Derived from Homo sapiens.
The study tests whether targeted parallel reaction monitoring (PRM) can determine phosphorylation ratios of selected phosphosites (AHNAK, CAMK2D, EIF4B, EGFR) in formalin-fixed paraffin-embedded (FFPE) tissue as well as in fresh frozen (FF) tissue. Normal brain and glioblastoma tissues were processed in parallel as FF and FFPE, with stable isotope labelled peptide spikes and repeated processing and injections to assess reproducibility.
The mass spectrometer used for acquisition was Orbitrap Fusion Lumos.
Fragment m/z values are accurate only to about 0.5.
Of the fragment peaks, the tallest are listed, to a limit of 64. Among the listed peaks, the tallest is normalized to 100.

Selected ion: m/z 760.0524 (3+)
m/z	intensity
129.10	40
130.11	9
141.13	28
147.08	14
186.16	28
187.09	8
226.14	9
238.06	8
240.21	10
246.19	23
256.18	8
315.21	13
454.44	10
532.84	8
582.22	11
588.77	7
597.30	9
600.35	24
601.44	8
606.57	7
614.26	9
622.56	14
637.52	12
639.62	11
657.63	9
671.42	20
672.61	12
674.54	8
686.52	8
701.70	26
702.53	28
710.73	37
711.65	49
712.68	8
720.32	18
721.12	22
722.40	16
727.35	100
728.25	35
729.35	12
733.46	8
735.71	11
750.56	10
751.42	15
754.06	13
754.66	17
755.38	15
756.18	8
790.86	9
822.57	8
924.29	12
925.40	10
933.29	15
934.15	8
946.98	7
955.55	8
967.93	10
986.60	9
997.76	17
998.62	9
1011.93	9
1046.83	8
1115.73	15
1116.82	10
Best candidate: EKVIT(ph)AAITGLLLFES(ph)GEVK (confidence 0.55)
Fragment matches:
727.35 p-H3PO4+++
129.10 y1-H2O
702.53 b13++
246.19 y2
722.40 b6
147.08 y1
754.06 p-H2O+++
924.29 b16++
582.22 y5-NH3
967.93 b18-H3PO4++
240.21 b2-H2O
532.84 b10++